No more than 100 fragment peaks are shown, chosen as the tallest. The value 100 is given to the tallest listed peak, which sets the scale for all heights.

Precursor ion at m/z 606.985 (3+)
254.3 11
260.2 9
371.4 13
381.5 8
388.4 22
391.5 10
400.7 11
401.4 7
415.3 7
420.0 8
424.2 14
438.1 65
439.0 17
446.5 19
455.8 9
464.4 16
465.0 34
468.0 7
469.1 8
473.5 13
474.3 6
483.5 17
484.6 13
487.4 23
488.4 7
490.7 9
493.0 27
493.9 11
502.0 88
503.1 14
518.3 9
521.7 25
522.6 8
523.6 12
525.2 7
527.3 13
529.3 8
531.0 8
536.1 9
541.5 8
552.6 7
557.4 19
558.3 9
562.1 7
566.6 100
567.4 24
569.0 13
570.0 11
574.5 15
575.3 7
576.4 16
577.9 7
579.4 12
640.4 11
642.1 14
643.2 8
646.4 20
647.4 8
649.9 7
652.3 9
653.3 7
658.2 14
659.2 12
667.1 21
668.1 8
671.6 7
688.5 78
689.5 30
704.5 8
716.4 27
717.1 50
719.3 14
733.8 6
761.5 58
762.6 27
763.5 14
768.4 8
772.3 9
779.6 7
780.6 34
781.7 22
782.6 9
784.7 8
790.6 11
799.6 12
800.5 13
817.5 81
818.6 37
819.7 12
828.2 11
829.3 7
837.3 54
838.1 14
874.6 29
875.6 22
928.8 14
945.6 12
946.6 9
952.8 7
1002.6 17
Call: RPQTYDLQESNVQLK
Confidence: confident
Lower-ranked matches: nothing close
Formula: C78H127N23O27
Bonds covered: 10 of 14
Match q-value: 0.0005
Organism: Homo sapiens
Precursor neutral mass: 1817.933 Da
Peptide ends: one end was not made by the enzyme
Labelled peaks: 566.6 b9++; 502.0 b8++; 817.5 y7; 688.5 y6; 438.1 b7++; 761.5 b6; 837.3 b14++; 818.6 y7 isotope; 780.6 b13++; 689.5 y6 isotope; 874.6 b7; 716.4 b12++; 762.6 b6 isotope; 487.4 y4; 388.4 y3; 667.1 b11++; 646.4 b5; 1002.6 b8; 473.5 y8++; 371.4 y3-NH3; 945.6 y8; 254.3 b2; 260.2 y2; 946.6 y8 isotope; 647.4 b5 isotope; 488.4 y4 isotope

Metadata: The specimen is from Homo sapiens. Recorded for this sample: material: cancer cells. The proteins were cleaved with trypsin. These are CID spectra acquired on LTQ Orbitrap Velos. Fragment m/z values are accurate only to about 0.5.